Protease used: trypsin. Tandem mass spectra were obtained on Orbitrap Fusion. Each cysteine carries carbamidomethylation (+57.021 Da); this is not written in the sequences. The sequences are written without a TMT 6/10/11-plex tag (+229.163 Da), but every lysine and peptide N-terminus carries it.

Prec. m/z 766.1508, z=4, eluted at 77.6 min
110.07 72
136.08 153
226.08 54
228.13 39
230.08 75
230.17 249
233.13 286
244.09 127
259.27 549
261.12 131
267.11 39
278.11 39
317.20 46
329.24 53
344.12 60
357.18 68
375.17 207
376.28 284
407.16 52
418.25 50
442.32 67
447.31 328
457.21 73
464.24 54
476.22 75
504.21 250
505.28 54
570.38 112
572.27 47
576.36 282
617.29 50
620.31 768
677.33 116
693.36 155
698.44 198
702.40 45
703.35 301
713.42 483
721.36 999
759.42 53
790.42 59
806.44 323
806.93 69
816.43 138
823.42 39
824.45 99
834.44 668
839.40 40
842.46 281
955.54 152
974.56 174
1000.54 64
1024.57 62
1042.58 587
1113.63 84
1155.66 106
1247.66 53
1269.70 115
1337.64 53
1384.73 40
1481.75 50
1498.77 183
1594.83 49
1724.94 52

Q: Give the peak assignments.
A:
y1 +K	376.28
y2 +A	447.31
y3 +E	576.36
y4 +H	713.42
y5 +E	842.46
y6 +L	955.54
y7 +S	1042.58
y8 +I	1155.66
y9 +N	1269.70
y10 +D	1384.73
y11 +N	1498.77
y13 +IL	1724.94
b1 +S	317.20
b2 +T	418.25
b3 +S	505.28
b4 +D	620.31
b5 +T	721.36
b6 +I	834.44
b10	1337.64
y5-H2O	824.45
y7-H2O	1024.57
y11-NH3	1481.75
y12-NH3	1594.83
b5-H2O	703.35
b6-H2O	816.43
a5	693.36
a6	806.44
int. NE-H2O	226.08
int. LN	228.13
int. ND	230.08
int. PY-CO	233.13
int. NE	244.09
int. PY	261.12
int. EH	267.11
int. YN	278.11
int. NDN	344.12
int. NEI	357.18
int. PYN	375.17
int. YNE	407.16
int. LNDN	457.21
int. PYNE	504.21
int. PYNEI	617.29
imm H	110.07
imm Y	136.08
cleaved tag	230.17

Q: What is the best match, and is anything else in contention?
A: STSDTIPYNEILNDNISLEHEAK (secure, 99%)

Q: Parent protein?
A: Iron-sulfur cluster assembly protein SufB (sufB, O32162), residues 384 to 406.

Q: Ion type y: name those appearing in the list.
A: y1, y2, y3, y4, y5, y6, y7, y8, y9, y10, y11 and y13.

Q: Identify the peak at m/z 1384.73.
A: At m/z 1384.73 the ion is y10, which denotes the last 10 residues (DNISLEHEAK), charge 1+.